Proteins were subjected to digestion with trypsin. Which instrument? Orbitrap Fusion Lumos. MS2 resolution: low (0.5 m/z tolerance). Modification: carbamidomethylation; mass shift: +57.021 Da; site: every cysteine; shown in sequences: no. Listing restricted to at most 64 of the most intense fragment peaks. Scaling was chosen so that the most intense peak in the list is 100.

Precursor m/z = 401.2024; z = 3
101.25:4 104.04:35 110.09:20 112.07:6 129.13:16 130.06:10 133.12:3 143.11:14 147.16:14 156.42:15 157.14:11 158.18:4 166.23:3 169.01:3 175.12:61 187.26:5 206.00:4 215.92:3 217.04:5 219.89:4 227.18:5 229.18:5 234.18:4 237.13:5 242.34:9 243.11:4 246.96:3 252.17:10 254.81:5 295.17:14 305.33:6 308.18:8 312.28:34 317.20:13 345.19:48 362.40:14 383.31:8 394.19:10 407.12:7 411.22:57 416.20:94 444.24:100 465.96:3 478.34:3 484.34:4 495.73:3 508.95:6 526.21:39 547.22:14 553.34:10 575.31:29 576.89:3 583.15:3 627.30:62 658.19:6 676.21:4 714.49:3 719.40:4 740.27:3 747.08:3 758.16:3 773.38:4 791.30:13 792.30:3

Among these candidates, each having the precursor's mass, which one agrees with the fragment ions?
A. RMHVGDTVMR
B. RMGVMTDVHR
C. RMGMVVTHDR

Answer: B
Matched b and y ions: 1 for A, 13 for B and 4 for C.

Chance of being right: 99%
Fragment ions: 104.04 = immonium M | 110.09 = immonium H | 129.13 = a1 | 157.14 = y1-H2O | 175.12 = y1 | 295.17 = y2-NH3 | 312.28 = y2 | 317.20 = a3 | 345.19 = b3 | 394.19 = y3-NH3 | 411.22 = y3 | 416.20 = a4 | 444.24 = b4 | 526.21 = y4 | 575.31 = b5 | 627.30 = y5 | 773.38 = b7-H2O | 791.30 = b7 | 792.30 = b7 isotope